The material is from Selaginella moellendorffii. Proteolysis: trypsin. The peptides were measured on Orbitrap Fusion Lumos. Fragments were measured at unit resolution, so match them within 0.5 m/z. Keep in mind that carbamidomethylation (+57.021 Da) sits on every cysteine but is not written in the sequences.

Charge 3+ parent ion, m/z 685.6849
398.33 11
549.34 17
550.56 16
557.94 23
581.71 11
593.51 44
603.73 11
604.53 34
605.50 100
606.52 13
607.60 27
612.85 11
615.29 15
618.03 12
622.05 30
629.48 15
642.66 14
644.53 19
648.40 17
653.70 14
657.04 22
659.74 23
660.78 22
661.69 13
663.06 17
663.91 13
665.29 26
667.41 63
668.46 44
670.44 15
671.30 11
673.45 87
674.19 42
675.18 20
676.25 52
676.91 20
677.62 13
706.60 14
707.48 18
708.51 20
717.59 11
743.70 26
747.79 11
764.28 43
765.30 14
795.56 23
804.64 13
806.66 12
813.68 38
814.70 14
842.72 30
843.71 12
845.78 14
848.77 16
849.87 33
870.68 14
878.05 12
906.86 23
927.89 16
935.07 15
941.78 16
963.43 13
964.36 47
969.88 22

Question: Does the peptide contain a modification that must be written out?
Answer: No, there is none to report.

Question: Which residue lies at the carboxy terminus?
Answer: That is lysine (K).

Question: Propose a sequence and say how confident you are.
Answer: KDDSTWDHEVVVTVSPLK
Estimated probability: 99%

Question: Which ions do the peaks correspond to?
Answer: 557.94 -> b9++ | 604.53 -> y11++ | 607.60 -> b10++ | 644.53 -> y6 | 657.04 -> b11++ | 706.60 -> b12++ | 806.66 -> b14++ | 842.72 -> y8 | 843.71 -> y8 isotope | 849.87 -> b15++ | 964.36 -> y17++

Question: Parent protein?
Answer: Methanethiol oxidase (SELMODRAFT_271613, D8SIT4), residues 285 to 302 (other genes whose proteins hold it: 1).

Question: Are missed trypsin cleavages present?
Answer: 1 (after K1).

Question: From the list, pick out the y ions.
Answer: y6, y8, y11 and y17.